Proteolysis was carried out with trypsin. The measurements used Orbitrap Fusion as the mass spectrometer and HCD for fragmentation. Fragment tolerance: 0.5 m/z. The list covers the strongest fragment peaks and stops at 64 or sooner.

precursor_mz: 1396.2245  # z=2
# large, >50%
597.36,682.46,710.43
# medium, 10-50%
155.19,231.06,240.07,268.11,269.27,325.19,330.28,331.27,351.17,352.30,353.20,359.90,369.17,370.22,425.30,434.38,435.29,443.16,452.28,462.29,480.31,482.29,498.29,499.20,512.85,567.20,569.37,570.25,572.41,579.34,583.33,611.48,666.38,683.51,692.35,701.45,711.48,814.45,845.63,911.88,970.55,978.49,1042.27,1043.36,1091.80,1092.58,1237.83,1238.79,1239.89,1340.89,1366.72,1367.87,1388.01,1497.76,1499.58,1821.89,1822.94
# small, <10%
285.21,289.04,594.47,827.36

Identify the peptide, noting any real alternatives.
IPGLTEVPYPVQMEPNLVIEFYSR [high, 99%]

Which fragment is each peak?
425.30	y3+ +YSR
572.41	y4+ +F
701.45	y5+ +E
814.45	y6+ +I
1237.83	y10+
1366.72	y11+ +E
1497.76	y12+ +M
1821.89	y15+ +PVQ
911.88	y15++
268.11	b3+ +IPG
482.29	b5+ +LT
611.48	b6+ +E
710.43	b7+ +V
970.55	b9+ +PY
692.35	b7-H2O+
240.07	a3+
583.33	a6+
682.46	a7+
711.48	b7+ iso1
1238.79	y10+ iso1

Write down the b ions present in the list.
b3, b5, b6, b7 and b9.

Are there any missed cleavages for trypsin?
There are none.